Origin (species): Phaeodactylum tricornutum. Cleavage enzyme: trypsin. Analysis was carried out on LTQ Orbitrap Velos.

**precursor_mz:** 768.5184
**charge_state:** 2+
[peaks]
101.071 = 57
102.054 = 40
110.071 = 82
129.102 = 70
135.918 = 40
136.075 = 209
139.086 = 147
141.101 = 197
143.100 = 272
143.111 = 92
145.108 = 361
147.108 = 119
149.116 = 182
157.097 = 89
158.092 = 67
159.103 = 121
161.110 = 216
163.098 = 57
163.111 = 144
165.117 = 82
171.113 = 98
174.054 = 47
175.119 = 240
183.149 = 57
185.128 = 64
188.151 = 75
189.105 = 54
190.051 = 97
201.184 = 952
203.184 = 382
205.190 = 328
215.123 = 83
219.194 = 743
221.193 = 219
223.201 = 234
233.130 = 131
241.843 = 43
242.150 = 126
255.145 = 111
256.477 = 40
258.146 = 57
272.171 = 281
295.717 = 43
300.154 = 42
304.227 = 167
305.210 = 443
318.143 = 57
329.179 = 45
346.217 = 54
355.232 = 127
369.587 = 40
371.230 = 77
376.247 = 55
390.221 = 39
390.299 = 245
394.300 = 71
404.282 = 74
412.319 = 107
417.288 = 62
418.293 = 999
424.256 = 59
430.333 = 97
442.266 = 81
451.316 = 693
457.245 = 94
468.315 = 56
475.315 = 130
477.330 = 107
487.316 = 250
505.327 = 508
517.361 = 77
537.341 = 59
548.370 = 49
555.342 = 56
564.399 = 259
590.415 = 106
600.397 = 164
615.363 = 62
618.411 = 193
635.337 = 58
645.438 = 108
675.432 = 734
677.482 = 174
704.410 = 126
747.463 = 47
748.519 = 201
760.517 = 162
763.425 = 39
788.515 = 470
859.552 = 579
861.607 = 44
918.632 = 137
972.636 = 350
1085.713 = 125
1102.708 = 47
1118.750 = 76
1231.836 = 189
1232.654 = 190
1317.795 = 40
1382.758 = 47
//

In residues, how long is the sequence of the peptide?
Number of residues: 9.

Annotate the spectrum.
* 242.15 = GIA internal
* 258.15 = SLG internal
* 305.21 = tag ion
* 355.23 = LGIA internal
* 371.23 = SLGI internal
* 390.30 = a1
* 418.29 = b1
* 451.32 = y1
* 477.33 = a2
* 487.32 = b2-H2O
* 505.33 = b2
* 564.40 = y2
* 590.42 = a3
* 600.40 = b3-H2O
* 618.41 = b3
* 675.43 = b4
* 677.48 = y3
* 748.52 = y4
* 760.52 = a5
* 788.52 = b5
* 859.55 = b6
* 861.61 = y5
* 918.63 = y6
* 972.64 = b7
* 1085.71 = b8
* 1118.75 = y8

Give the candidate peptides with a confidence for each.
(+304.21)-LSLGIALLK(+304.21)
Probability correct: 0.99

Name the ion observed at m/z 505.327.
The ion b2 gives the peak at m/z 505.327; it corresponds to the first 2 residues (LS), charge 1+.

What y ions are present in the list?
y1, y2, y3, y4, y5, y6 and y8.

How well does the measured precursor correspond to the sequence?
The m/z should be 768.5209 in theory, so the error is -3.2 ppm.